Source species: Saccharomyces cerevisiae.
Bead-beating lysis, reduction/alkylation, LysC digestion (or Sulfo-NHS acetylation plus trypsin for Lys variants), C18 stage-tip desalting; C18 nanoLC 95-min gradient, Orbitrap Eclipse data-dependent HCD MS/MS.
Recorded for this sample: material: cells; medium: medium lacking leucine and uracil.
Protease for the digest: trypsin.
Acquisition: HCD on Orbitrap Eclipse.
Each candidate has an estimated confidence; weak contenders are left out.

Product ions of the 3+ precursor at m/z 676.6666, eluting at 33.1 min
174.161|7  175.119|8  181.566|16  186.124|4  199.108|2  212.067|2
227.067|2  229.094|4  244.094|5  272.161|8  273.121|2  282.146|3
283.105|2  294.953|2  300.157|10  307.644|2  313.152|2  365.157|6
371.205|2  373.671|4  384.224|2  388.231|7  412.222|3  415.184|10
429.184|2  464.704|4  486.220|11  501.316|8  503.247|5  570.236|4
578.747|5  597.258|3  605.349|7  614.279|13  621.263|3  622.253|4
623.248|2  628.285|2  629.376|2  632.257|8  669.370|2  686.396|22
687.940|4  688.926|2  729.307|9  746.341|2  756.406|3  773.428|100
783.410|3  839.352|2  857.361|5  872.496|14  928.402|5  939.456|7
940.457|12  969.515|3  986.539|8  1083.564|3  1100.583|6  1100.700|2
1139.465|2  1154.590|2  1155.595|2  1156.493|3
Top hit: [+42.0106]-KEDAQDQANNVSGQINVR
Posterior probability: 85%
Next best: K[+42.0106]EDAQDQANNVSGQINVR, 10%
Same sequence; the site is what is uncertain.
Calculated mass: 2026.9668 Da | Intensity explained: 74% | Bonds covered: 15 of 17 | Source protein: Phosphopantothenoylcysteine decarboxylase subunit SIS2 (SIS2, P36024) | Species: Saccharomyces cerevisiae | Measured neutral mass: 2026.978 Da | Order not fixed by the main ion series: K1-E2, N16-V17
Peak identities for the first candidate: 773.428 y_7, 686.396 y_6, 872.496 y_8, 614.279 b_5, 486.220 b_4, 300.157 b_2, 415.184 b_3, 729.307 b_6, 986.539 y_9, 501.316 y_4, 175.119 y_1, 272.161 a_2, 388.231 y_3, 365.157 b_6^2, 1100.583 y_10, 857.361 b_7, 244.094 int QD, 578.747 b_10^2, 928.402 b_8, 229.094 int NN, 464.704 b_8^2, 570.236 b_10-NH3^2, 597.258 b_5-NH3, 1083.564 y_10-NH3, 282.146 b_2-H2O, 756.406 y_7-NH3, 1156.493 b_10, 969.515 y_9-NH3, 1139.465 b_10-NH3, 628.285 b_11^2, 273.121 int SGQ, 1155.595 y_11-NH3 iso1, 669.370 y_6-NH3, 307.644 b_5^2, 629.376 y_5, 839.352 b_7-H2O, 371.205 y_3-NH3, 429.184 b_7^2, 1154.590 y_11-NH3